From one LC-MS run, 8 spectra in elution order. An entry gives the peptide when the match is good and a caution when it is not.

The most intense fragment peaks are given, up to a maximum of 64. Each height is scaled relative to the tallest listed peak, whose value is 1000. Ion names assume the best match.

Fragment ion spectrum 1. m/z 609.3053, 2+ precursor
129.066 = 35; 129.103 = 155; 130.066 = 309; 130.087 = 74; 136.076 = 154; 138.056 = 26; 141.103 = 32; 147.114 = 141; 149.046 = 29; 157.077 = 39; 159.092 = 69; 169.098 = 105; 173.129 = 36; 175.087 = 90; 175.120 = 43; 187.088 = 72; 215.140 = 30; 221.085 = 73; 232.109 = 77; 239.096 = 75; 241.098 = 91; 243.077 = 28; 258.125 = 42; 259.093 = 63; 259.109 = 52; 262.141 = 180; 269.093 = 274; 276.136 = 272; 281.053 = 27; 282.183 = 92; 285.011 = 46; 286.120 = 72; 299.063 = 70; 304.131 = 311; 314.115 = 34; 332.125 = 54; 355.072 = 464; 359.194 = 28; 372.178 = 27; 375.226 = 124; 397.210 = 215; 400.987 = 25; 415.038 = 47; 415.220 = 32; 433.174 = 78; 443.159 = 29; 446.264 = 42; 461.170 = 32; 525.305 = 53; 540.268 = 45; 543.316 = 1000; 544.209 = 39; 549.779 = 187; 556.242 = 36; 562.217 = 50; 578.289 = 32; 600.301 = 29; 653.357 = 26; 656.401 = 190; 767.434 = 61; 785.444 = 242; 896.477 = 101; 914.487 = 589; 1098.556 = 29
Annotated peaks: 147.114 [y1], 262.141 [y2], 375.226 [y3], 446.264 [y4], 543.316 [y5], 656.401 [y6], 785.444 [y7], 914.487 [y8], 304.131 [b2], 433.174 [b3], 562.217 [b4], 129.103 [y1-H2O], 130.087 [y1-NH3], 525.305 [y5-H2O], 767.434 [y7-H2O], 896.477 [y8-H2O], 1098.556 [y9-H2O], 549.779 [y9-H2O++], 286.120 [b2-H2O], 544.209 [b4-H2O], 276.136 [a2], 600.301 [precursor-H2O++], 141.103 [int. PA-CO], 169.098 [int. PA], 259.093 [int. EE], 282.183 [int. IPA], 314.115 [int. W(ox)E-H2O], 332.125 [int. W(ox)E], 372.178 [int. EEI], 397.210 [int. PALD], 443.159 [int. W(ox)EE-H2O], 461.170 [int. W(ox)EE], 159.092 [immonium W]
Best candidate: TW(ox)EEIPALDK
Estimated probability: 0.75
Also possible: none

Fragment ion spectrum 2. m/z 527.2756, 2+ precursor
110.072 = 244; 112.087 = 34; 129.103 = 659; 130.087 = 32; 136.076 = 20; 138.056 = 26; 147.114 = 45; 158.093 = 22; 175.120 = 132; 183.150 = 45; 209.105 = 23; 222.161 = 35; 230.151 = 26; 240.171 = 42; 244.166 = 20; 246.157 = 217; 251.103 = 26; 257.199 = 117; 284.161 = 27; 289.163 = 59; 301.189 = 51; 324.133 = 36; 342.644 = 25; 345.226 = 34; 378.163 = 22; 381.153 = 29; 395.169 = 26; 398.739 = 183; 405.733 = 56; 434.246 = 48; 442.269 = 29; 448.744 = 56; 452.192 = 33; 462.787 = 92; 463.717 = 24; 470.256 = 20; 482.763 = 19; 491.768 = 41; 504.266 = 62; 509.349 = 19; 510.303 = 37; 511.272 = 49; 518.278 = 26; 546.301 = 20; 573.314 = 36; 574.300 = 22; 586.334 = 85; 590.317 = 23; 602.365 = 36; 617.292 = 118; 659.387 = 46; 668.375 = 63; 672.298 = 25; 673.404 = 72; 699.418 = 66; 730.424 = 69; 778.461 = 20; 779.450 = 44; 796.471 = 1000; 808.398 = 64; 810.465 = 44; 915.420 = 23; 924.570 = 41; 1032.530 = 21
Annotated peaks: 175.120 [y1], 246.157 [y2], 602.365 [y5], 673.404 [y6], 810.465 [y7], 405.733 [y7++], 470.256 [y8++], 381.153 [b3], 452.192 [b4], 808.398 [b7], 158.093 [y1-NH3], 518.278 [precursor-H2O++], 110.072 [immonium H], 112.087 [immonium R-NH3]
Best candidate: (cam)-GEHALKDAR
Estimated probability: 0.50
Also possible: GEHALK(cam)DAR, 0.15; GEHALKD(cam)AR, 0.10; GE(cam)HALKDAR, 0.10
Source protein: Keratin, type II cytoskeletal 2 epidermal (KRT2, P35908); Protein positions: 431-439

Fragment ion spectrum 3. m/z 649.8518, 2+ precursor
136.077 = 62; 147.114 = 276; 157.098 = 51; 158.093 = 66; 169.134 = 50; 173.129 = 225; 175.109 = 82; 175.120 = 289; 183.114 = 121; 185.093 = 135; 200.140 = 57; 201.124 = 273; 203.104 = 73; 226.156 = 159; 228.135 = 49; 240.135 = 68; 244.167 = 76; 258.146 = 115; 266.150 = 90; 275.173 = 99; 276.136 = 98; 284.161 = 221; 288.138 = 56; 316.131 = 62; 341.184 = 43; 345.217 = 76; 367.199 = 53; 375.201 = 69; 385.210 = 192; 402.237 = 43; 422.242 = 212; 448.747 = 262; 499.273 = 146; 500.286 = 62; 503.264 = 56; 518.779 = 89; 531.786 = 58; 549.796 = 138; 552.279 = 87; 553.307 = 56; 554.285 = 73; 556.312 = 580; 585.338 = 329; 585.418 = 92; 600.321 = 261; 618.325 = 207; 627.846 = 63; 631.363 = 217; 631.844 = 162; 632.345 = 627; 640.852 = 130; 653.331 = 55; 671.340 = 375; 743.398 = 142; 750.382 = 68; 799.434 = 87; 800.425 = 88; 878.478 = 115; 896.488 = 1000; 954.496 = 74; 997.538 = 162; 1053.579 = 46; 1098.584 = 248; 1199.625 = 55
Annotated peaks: 147.114 [y1], 345.217 [y3], 402.237 [y4], 556.312 [y6], 671.340 [y7], 799.434 [y8], 896.488 [y9], 448.747 [y9++], 997.538 [y10], 499.273 [y10++], 1098.584 [y11], 549.796 [y11++], 1199.625 [y12], 600.321 [y12++], 201.124 [b2], 743.398 [b7], 800.425 [b8], 954.496 [b10], 653.331 [y7-H2O], 878.478 [y9-H2O], 183.114 [b2-H2O], 284.161 [b3-H2O], 385.210 [b4-H2O], 173.129 [a2], 640.852 [precursor-H2O++], 175.109 [int. TT-CO], 185.093 [int. TT-H2O], 203.104 [int. TT], 226.156 [int. PK], 341.184 [int. PKN(deam)], 552.279 [int. PKN(deam)GPG]
Best candidate: VTTTPKN(deam)GPGPTK
Estimated probability: 0.99
Also possible: none
Calculated mass: 1297.6878 Da; Source protein: Fibronectin (FN1, P02751); Protein positions: 1665-1677

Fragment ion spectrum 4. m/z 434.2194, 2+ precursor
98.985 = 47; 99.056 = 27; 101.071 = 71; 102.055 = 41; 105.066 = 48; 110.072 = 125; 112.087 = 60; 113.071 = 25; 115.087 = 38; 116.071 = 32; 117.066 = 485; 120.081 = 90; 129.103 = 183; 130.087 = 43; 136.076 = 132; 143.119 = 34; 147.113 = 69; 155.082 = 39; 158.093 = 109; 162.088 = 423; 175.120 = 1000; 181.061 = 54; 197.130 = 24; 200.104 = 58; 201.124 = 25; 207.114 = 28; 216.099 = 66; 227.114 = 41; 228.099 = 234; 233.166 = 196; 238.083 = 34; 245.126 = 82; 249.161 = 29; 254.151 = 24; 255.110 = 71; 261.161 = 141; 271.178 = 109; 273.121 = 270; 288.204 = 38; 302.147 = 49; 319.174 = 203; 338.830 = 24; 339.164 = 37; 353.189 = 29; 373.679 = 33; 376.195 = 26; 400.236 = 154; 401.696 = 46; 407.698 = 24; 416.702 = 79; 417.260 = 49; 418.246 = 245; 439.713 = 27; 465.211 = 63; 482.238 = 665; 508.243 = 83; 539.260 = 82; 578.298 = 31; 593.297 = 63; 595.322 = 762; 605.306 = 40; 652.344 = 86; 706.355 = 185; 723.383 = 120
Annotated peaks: 175.120 [y1], 319.174 [y3], 482.238 [y4], 595.322 [y5], 723.383 [y6], 273.121 [b2], 158.093 [y1-NH3], 302.147 [y3-NH3], 465.211 [y4-NH3], 578.298 [y5-NH3], 706.355 [y6-NH3], 353.189 [y6-H2O++], 255.110 [b2-H2O], 117.066 [a1], 245.126 [a2], 101.071 [immonium Q], 112.087 [immonium R-NH3], 136.076 [immonium Y]
Best candidate: (cam)-SQIYGSR
Estimated probability: 0.75
Also possible: none

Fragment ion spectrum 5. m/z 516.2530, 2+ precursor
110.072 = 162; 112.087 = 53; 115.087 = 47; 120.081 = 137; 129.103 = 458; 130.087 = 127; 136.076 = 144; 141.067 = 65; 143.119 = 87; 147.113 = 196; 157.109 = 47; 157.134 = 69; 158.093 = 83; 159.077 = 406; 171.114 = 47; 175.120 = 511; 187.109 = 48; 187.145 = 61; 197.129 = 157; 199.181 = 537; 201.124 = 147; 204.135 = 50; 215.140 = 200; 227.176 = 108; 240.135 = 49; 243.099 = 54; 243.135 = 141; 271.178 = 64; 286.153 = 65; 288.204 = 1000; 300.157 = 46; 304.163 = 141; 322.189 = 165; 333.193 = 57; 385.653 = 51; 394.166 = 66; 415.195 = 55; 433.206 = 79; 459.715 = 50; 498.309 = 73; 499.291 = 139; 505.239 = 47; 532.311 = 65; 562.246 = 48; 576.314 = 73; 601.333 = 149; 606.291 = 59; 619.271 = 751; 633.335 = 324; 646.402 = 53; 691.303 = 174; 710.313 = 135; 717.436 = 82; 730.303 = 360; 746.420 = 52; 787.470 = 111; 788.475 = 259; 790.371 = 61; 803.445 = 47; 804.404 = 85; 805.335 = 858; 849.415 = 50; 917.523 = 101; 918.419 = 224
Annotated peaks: 175.120 [y1], 304.163 [y2], 433.206 [y3], 562.246 [y4], 619.271 [y5], 805.335 [y6], 918.419 [y7], 459.715 [y7++], 227.176 [b2], 157.109 [y1-H2O], 158.093 [y1-NH3], 286.153 [y2-H2O], 415.195 [y3-H2O], 394.166 [y6-H2O++], 199.181 [a2], 112.087 [immonium R-NH3]
Best candidate: LLE(cam)GEEER
Estimated probability: 0.75
Also possible: none

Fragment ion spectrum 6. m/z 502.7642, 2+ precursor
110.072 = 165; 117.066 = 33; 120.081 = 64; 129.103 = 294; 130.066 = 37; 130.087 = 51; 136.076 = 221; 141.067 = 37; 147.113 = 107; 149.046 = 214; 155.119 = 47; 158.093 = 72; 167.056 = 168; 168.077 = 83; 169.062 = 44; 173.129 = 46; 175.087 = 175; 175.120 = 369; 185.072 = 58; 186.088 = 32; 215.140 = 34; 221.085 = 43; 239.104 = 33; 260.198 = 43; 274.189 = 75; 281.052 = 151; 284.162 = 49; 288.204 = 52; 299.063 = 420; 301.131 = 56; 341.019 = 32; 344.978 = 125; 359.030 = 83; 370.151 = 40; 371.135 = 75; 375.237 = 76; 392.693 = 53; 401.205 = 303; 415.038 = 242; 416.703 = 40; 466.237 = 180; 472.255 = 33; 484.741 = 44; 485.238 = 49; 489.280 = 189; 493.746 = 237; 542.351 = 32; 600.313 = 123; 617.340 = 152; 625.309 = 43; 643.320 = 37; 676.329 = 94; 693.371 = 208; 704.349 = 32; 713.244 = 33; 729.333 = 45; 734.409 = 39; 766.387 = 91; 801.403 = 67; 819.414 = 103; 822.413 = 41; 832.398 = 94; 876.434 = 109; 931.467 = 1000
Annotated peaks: 175.120 [y1], 288.204 [y2], 375.237 [y3], 489.280 [y4], 617.340 [y5], 819.414 [y6], 876.434 [y7], 158.093 [y1-NH3], 472.255 [y4-NH3], 600.313 [y5-NH3], 801.403 [y6-H2O], 401.205 [y6-H2O++]
Best candidate: KGW(ox)QNSIR
Estimated probability: 0.90
Also possible: none
Calculated mass: 1003.5199 Da

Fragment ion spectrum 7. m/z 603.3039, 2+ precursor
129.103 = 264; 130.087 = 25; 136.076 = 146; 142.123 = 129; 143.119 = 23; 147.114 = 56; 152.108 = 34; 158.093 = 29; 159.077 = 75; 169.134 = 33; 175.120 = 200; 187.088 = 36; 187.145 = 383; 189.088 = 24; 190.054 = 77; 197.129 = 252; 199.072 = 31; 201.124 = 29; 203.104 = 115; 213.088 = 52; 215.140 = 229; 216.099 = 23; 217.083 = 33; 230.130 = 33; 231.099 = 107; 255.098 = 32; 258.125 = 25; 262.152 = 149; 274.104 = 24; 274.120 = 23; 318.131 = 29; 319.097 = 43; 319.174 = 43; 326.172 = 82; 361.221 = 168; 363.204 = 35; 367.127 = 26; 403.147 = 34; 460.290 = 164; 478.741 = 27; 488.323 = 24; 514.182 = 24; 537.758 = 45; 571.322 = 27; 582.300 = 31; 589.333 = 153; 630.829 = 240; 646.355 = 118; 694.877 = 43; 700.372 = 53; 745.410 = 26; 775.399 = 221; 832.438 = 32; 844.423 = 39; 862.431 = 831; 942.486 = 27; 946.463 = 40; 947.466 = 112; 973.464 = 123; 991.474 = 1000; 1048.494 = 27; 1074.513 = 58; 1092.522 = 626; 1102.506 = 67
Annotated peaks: 175.120 [y1], 262.152 [y2], 361.221 [y3], 460.290 [y4], 589.333 [y5], 775.399 [y6], 862.431 [y7], 991.474 [y8], 1092.522 [y9], 215.140 [b2], 158.093 [y1-NH3], 571.322 [y5-H2O], 844.423 [y7-H2O], 973.464 [y8-H2O], 1074.513 [y9-H2O], 537.758 [y9-H2O++], 197.129 [b2-H2O], 326.172 [b3-H2O], 187.145 [a2], 189.088 [int. ES-CO], 199.072 [int. ES-H2O], 203.104 [int. TE-CO], 213.088 [int. TE-H2O], 217.083 [int. ES], 231.099 [int. TE], 274.104 [int. SE(cam)], 318.131 [int. TES], 403.147 [int. ESE(cam)]
Best candidate: ITESE(cam)EVVSR
Estimated probability: 0.70
Also possible: none

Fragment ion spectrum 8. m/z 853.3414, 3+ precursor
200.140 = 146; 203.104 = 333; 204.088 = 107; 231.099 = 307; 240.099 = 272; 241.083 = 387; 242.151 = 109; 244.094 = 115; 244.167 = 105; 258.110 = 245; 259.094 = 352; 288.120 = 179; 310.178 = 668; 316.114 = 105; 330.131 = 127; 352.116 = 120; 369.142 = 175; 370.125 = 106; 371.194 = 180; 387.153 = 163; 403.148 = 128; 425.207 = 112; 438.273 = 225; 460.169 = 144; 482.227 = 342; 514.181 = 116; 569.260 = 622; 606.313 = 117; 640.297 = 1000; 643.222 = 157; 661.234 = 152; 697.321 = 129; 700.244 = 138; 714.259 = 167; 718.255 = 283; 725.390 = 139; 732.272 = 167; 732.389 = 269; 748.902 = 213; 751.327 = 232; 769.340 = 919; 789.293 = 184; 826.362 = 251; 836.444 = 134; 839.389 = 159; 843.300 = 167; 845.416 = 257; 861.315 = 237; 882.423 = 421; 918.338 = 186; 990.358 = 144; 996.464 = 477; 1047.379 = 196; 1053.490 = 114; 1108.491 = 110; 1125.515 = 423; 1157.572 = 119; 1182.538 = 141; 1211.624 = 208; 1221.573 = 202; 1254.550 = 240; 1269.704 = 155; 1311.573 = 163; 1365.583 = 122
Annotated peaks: 310.178 [y2], 425.207 [y3], 482.227 [y4], 569.260 [y5], 640.297 [y6], 769.340 [y7], 882.423 [y8], 996.464 [y9], 1125.515 [y10], 1254.550 [y11], 231.099 [b2], 288.120 [b3], 403.148 [b4], 661.234 [b6], 732.272 [b7], 861.315 [b8], 990.358 [b9], 751.327 [y7-H2O], 1108.491 [y10-NH3], 1365.583 [y12-NH3], 514.181 [b5-H2O], 643.222 [b6-H2O], 714.259 [b7-H2O], 843.300 [b8-H2O], 203.104 [a2], 240.099 [int. QE-H2O], 241.083 [int. EE-H2O], 244.094 [int. EN], 258.110 [int. QE], 259.094 [int. EE], 316.114 [int. EE(cam)], 330.131 [int. EEA], 369.142 [int. QEE-H2O], 387.153 [int. QEE]
Best candidate: TEGDEEAEEE(cam)QEENLEASGDYK
Estimated probability: 0.30
Also possible: TEGDEEAEE(cam)EQEENLEASGDYK, 0.25; TEGDEEAEEEQE(cam)ENLEASGDYK, 0.10; TEGDEEAE(cam)EEQEENLEASGDYK, 0.05

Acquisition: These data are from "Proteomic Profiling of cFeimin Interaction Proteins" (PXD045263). The biological material was derived from Homo sapiens. Adenoviral overexpression of Flag-cFeimin in HSkMC, 48 h differentiation, anti-DYKDDDK agarose pull-down, Coomassie SDS-PAGE, gel regions 50-75 kDa and 75-150 kDa excised for in-gel digestion and LC-MS/MS on Orbitrap Fusion. Recorded for this sample: strain: HSkMC; material: skeletal muscle cells; genotype: overexpression of Flag-tagged cFeimin; treatment: adenoviral infection; bait Flag-cFeimin; time: 48 h differentiation; extract: anti-Flag (DYKDDDK) agarose pull-down; fraction: gel region 50-75 kDa. Digest: trypsin. Precursors were fragmented using HCD; instrument: Orbitrap Fusion.